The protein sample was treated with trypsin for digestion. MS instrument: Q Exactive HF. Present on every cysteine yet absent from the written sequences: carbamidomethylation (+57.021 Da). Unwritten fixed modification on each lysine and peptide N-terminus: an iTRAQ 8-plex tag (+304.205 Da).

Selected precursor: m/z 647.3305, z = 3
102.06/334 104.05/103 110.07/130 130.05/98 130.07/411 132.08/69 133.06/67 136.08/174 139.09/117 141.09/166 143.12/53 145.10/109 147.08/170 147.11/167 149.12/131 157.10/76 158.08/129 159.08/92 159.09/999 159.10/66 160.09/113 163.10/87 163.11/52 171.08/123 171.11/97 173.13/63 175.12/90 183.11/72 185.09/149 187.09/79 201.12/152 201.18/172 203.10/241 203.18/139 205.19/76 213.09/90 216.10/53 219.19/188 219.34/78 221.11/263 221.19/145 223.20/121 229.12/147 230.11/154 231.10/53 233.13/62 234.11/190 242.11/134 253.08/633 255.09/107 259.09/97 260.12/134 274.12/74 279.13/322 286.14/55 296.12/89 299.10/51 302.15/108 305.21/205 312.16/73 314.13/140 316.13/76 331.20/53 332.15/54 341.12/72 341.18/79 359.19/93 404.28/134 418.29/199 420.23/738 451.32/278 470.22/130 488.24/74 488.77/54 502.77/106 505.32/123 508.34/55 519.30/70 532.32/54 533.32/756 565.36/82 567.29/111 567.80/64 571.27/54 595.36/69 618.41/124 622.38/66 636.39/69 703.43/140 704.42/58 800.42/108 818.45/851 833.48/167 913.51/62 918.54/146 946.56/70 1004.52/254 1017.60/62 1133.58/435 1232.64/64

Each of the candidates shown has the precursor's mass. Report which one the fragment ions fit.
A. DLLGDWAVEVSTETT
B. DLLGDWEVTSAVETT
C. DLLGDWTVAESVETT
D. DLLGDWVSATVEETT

Choice B, DLLGDWEVTSAVETT.

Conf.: confident
Peak labels: 102.06 -> y1-H2O, 159.09 -> imm. W, 203.10 -> y2-H2O, 221.11 -> y2, 242.11 -> internal TSA-H2O, 260.12 -> internal TSA, 286.14 -> internal LGD, 332.15 -> y3-H2O, 359.19 -> internal VTSA, 420.23 -> b1, 505.32 -> a2, 533.32 -> b2, 618.41 -> a3, 703.43 -> b4, 818.45 -> b5, 1004.52 -> b6, 1133.58 -> b7, 1232.64 -> b8